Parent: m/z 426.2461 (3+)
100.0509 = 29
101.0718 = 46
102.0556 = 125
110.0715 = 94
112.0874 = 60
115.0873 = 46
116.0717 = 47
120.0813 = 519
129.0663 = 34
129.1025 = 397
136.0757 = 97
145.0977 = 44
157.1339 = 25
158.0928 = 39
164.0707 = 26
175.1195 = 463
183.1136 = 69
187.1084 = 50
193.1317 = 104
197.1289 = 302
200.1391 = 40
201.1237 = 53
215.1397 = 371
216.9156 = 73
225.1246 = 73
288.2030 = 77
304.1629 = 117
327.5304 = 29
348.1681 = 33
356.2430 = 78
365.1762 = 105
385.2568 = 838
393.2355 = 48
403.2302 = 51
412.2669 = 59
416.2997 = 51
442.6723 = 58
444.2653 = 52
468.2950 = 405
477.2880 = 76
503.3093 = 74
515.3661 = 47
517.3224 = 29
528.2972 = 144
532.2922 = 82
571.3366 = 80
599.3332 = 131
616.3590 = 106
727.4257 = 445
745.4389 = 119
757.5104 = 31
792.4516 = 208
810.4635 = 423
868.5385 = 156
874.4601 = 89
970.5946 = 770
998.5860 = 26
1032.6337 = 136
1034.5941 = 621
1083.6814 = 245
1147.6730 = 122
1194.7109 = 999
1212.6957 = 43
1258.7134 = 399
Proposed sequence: ELFRAKM[Oxidation]PLR
Certainty: 99%
Chemical formula: C57H97N17O14S | Mass error: +3.4 ppm | Explained intensity: 57% | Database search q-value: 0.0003 | From protein: DEP domain-containing protein 1B (DEPDC1B, Q8WUY9) | Location: 22-31 | Organism: Homo sapiens | Measured neutral mass: 1275.716 Da | Order not shown by the fragments: R4-K6
Explained peaks:
100.0509 = 29 (?)
101.0718 = 46 (?)
102.0556 = 125 (a1)
110.0715 = 94 (?)
112.0874 = 60 (imm. R-NH3)
115.0873 = 46 (?)
116.0717 = 47 (?)
120.0813 = 519 (imm. F)
129.0663 = 34 (?)
129.1025 = 397 (?)
136.0757 = 97 (?)
145.0977 = 44 (?)
157.1339 = 25 (?)
158.0928 = 39 (y1-NH3)
164.0707 = 26 (?)
175.1195 = 463 (y1)
183.1136 = 69 (?)
187.1084 = 50 (?)
193.1317 = 104 (y3++)
197.1289 = 302 (?)
200.1391 = 40 (int. AK)
201.1237 = 53 (?)
215.1397 = 371 (a2)
216.9156 = 73 (?)
225.1246 = 73 (b2-H2O)
288.2030 = 77 (y2)
304.1629 = 117 (?)
327.5304 = 29 (?)
348.1681 = 33 (?)
356.2430 = 78 (int. RAK)
365.1762 = 105 (?)
385.2568 = 838 (y3)
393.2355 = 48 (?)
403.2302 = 51 (?)
412.2669 = 59 (y7-CH4SO++)
416.2997 = 51 (?)
442.6723 = 58 (?)
444.2653 = 52 (y7++)
468.2950 = 405 (y4-CH4SO)
477.2880 = 76 (?)
503.3093 = 74 (int. FRAK)
515.3661 = 47 (?)
517.3224 = 29 (?)
528.2972 = 144 (b4-H2O)
532.2922 = 82 (y4)
571.3366 = 80 (?)
599.3332 = 131 (b5-H2O)
616.3590 = 106 (?)
727.4257 = 445 (b6-H2O)
745.4389 = 119 (b6)
757.5104 = 31 (?)
792.4516 = 208 (?)
810.4635 = 423 (?)
868.5385 = 156 (?)
874.4601 = 89 (b7-H2O)
970.5946 = 770 (y8-CH4SO)
998.5860 = 26 (?)
1032.6337 = 136 (?)
1034.5941 = 621 (y8)
1083.6814 = 245 (y9-CH4SO)
1147.6730 = 122 (y9)
1194.7109 = 999 (?)
1212.6957 = 43 (?)
1258.7134 = 399 (?)

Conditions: The biological material was derived from Homo sapiens. Experimental condition: extract: MHC class I immunoprecipitated peptides. No protease step here; the peptides were measured undigested. Which instrument? orbitrap.